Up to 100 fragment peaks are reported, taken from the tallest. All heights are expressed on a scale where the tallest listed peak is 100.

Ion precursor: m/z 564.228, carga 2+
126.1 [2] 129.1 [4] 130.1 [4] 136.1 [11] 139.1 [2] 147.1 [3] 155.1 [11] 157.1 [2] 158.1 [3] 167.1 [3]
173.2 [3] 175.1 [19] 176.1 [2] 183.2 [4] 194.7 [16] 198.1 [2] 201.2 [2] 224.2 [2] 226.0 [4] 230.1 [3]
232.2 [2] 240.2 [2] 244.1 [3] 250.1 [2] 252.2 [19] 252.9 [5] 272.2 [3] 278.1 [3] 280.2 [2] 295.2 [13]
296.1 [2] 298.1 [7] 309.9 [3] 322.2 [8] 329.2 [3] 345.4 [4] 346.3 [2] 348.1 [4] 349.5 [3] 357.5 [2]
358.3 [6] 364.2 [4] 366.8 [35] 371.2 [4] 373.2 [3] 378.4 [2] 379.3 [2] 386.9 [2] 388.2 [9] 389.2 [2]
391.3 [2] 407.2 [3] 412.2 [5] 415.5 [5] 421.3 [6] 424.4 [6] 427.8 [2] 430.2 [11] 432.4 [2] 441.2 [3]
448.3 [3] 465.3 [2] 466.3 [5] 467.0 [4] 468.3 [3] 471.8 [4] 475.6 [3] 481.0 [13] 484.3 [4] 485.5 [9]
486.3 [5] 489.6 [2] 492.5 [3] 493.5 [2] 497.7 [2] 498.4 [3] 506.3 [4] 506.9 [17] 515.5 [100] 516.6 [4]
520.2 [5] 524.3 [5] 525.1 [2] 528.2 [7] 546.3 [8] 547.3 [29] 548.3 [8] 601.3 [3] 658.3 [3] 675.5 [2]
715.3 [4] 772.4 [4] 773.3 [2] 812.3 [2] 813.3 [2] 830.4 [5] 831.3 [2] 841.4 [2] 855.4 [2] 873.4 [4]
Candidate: S(+79.97)LDNDDGRR (very strong, 99%)
Theoretical neutral mass: 1126.4404 Da
Share of listed intensity explained: 36%
Bonds covered: 5 of 8
Species: Mus musculus
Order taken from the database: L2-D3, N4-D5, G7-R8
What each peak is: y1 (175.1), y3 (388.2), y4²⁺ (252.2), y6²⁺ (366.8), y8²⁺ (481.0), b2-H3PO4 (183.2), b3-H3PO4 (298.1), b4-H3PO4 (412.2), b8-H3PO4 (855.4), p-H3PO4²⁺ (515.5), y3 M+1 (389.2)

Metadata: Taxonomy: Mus musculus. MS/MS acquired on Orbitrap Fusion Lumos. Fragment m/z values are accurate only to about 0.5.